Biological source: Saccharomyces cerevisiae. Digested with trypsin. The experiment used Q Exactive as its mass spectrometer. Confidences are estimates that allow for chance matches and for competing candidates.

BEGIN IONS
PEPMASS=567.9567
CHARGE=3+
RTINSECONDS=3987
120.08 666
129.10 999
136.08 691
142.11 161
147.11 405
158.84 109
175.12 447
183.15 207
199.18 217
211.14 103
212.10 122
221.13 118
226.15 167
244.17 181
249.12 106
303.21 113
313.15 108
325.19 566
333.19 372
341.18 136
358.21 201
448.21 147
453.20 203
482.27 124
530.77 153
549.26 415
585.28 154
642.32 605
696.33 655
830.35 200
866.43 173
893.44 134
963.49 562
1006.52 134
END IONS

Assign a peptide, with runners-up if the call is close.
KPTSNNPPGIFTN[+0.9840]GTR 99%

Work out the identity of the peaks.
175.12,y1
333.19,y3
448.21,y4
549.26,y5
696.33,y6
866.43,y8
963.49,y9
530.77,y10++
226.15,b2
642.32,b6
893.44,b9
1006.52,b10
313.15,b6-NH3++
212.10,internal NP
221.13,internal FT-CO
249.12,internal FT
120.08,immonium F

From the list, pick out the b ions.
b2, b6, b9 and b10.

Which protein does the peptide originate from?
UBP3-associated protein BRE5 (BRE5, P53741), residues 489 to 504.

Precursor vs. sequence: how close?
A theoretical m/z of 567.9567 puts the error at 0.0 ppm.